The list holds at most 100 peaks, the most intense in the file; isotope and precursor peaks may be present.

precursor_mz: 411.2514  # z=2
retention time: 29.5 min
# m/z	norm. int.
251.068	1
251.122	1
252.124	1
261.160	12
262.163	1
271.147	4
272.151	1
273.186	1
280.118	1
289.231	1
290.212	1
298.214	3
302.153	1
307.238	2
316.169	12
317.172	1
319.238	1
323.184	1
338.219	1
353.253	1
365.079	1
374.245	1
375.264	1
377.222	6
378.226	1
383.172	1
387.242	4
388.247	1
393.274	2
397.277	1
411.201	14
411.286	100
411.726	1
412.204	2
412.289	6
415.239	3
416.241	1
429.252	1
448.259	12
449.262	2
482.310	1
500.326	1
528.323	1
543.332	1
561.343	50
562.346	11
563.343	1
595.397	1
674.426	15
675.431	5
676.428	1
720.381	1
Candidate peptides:
  FLLAMVK (confidence 0.99)
Modified residues: none; Elemental formula: C40H68N8O8S; Calculated monoisotopic mass: 820.4881 Da; Precursor error: +0.2 ppm; Intensity explained: 48%; Backbone bonds with an ion: 4 of 6; Source protein: histidine kinase (MXAN_2785, Q1D8M1); Taxon: Myxococcus xanthus; Measured neutral mass: 820.488 Da
What each peak is:
ion	m/z
b2	261.160
b2 13C	262.163
internal-LLA	298.214
internal-AMV	302.153
internal-LAM	316.169
internal-LAM 13C	317.172
b3	374.245
y3	377.222
y3 13C	378.226
internal-LAMV	415.239
internal-LAMV 13C	416.241
internal-LLAM	429.252
y4	448.259
y4 13C	449.262
y5	561.343
y5 13C	562.346
y6	674.426
y6 13C	675.431
y6 13C2	676.428

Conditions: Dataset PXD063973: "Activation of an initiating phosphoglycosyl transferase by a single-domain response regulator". Sample: Myxococcus xanthus DK 1622. Sample conditions: strain: DK1622 background; material: cells. Proteins were cut into peptides with trypsin. Instrument: Orbitrap Exploris 480 (fragmentation by HCD).